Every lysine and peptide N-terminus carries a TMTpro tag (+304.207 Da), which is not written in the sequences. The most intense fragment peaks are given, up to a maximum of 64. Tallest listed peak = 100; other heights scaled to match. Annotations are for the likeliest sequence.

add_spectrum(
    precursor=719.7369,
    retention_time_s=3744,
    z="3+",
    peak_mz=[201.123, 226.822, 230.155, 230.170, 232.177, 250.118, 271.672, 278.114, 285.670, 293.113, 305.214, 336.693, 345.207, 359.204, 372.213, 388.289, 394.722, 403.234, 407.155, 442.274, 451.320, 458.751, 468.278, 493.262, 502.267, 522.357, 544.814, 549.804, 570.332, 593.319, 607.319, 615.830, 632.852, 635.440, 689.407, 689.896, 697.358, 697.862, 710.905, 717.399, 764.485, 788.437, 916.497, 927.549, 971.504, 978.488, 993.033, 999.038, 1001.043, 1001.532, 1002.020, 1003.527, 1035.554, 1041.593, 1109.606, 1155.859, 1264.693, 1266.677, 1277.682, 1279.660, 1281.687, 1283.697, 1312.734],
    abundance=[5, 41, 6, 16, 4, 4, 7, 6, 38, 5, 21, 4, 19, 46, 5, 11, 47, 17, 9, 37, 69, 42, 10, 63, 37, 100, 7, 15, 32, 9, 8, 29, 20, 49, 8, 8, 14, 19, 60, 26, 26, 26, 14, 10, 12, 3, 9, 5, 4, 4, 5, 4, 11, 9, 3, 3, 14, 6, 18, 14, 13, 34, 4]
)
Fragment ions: 451.320 -> y1 | 522.357 -> y2 | 635.440 -> y3 | 764.485 -> y4 | 927.549 -> y5 | 1041.593 -> y6 | 442.274 -> b1 | 570.332 -> b2 | 285.670 -> b2++ | 717.399 -> b3 | 359.204 -> b3++ | 788.437 -> b4 | 394.722 -> b4++ | 916.497 -> b5 | 458.751 -> b5++ | 1003.527 -> b6 | 502.267 -> b6++ | 615.830 -> b8++ | 697.358 -> b9++ | 493.262 -> b6-H2O++ | 549.804 -> b7-H2O++ | 607.319 -> b8-NH3++ | 689.407 -> a3 | 201.123 -> internal SL | 250.118 -> internal NY-CO | 278.114 -> internal NY | 293.113 -> internal YE | 407.155 -> internal NYE | 305.214 -> intact tag | 697.862 -> b9++ M+1
Possible peptides:
- HQFAQSLNYEIAK | 0.99
Monoisotopic mass: 2156.1875 Da
Precursor error: +0.6 ppm
Intensity explained: 67%
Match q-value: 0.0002
Stretches of unproven order: none

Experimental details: The peptides come from proteins digested with trypsin. The measurements were made on Orbitrap Fusion Lumos.